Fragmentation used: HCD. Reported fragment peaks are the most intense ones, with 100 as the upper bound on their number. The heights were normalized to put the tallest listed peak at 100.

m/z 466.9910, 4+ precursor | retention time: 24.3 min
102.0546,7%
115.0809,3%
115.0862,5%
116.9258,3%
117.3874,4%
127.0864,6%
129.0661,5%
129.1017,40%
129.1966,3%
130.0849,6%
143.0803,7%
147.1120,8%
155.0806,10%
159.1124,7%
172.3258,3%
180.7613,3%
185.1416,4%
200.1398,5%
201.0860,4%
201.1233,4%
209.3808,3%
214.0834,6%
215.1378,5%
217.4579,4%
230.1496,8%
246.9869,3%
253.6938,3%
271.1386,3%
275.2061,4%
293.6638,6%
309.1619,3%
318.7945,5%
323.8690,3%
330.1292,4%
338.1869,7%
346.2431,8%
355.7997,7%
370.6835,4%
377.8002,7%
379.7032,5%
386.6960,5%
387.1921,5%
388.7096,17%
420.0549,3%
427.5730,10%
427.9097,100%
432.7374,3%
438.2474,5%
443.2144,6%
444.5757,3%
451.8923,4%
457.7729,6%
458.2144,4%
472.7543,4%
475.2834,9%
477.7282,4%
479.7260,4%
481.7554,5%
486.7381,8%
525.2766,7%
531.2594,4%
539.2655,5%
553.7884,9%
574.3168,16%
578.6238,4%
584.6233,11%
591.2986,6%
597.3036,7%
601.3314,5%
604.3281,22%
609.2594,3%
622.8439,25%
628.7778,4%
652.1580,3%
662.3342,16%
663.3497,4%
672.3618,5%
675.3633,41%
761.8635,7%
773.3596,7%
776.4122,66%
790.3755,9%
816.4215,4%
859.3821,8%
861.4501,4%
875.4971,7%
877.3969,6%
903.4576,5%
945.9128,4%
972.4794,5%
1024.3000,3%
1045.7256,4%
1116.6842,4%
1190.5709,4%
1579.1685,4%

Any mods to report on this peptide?
None.

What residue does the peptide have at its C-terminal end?
Lysine, symbol K.

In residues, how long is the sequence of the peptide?
18 amino acid residues.

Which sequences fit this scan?
1. ITKEEASGSSVTAEEAKK [99%]

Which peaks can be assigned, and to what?
y(1) = 147.1120; y(2) = 275.2061; y(3) = 346.2431; y(4) = 475.2834; y(5) = 604.3281; y(6) = 675.3633; y(6)++ = 338.1869; y(7) = 776.4122; y(7)++ = 388.7096; y(8)++ = 438.2474; y(9)++ = 481.7554; y(10)++ = 525.2766; y(11)++ = 553.7884; y(12)++ = 597.3036; y(15)++ = 761.8635; y(17)+++ = 584.6233; b(2) = 215.1378; b(6) = 672.3618; b(12) = 1190.5709; y(1)-H2O = 129.1017; y(1)-NH3 = 130.0849; y(5)-H2O++ = 293.6638; y(7)-H2O++ = 379.7032; y(9)-H2O++ = 472.7543; b(9)-H2O++ = 443.2144; b(10)-H2O++ = 486.7381; int(EEA) = 330.1292; imm E = 102.0546

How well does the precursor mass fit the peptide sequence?
Computed m/z 466.9929, giving -4.1 ppm error.

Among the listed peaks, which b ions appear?
b2, b6 and b12.